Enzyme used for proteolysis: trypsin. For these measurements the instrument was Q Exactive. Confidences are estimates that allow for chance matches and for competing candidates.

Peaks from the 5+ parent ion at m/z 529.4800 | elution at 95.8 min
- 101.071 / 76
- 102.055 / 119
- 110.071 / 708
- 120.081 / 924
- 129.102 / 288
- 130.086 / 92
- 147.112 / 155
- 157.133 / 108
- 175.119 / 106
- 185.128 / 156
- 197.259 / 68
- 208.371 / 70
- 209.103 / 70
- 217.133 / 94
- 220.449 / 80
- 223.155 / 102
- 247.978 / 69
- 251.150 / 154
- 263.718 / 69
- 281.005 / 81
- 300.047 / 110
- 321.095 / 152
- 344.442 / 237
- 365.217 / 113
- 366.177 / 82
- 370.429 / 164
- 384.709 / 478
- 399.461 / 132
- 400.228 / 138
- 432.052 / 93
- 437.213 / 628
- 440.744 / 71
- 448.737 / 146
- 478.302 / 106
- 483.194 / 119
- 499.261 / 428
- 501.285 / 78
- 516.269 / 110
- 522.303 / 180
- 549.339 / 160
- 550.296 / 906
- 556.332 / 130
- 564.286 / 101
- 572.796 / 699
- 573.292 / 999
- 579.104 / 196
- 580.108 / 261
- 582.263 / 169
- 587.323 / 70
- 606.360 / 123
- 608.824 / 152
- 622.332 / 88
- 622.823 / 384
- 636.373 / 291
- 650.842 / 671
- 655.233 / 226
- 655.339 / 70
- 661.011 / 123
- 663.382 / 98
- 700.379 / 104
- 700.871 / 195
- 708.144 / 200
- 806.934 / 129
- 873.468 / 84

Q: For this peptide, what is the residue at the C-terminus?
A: That is arginine (R).

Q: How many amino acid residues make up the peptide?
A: Residue count: 25.

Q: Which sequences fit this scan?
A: HLDALLSSGHNVVGVFTQPDRPAGR
Reliability: very strong

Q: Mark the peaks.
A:
b11++: 573.292
F immonium: 120.081
b5: 550.296
H immonium: 110.071
y10++: 572.796
y12++: 650.842
b4: 437.213
y7++: 384.709
y9++: 499.261
b12++: 622.823
b14++: 700.871
a5: 522.303
internal AL: 185.128
b2: 251.150
y8++: 448.737
y4: 400.228
y5: 556.332
y15++: 806.934
y19+++: 661.011
b10++: 516.269
internal AL-CO: 157.133
y1: 175.119
y13++: 700.379
a2: 223.155
b11-H2O++: 564.286
b6: 663.382
y11++: 622.332
b3: 366.177
Q immonium: 101.071

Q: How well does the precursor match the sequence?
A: Compared with the calculated m/z (529.4808), the error amounts to -1.6 ppm.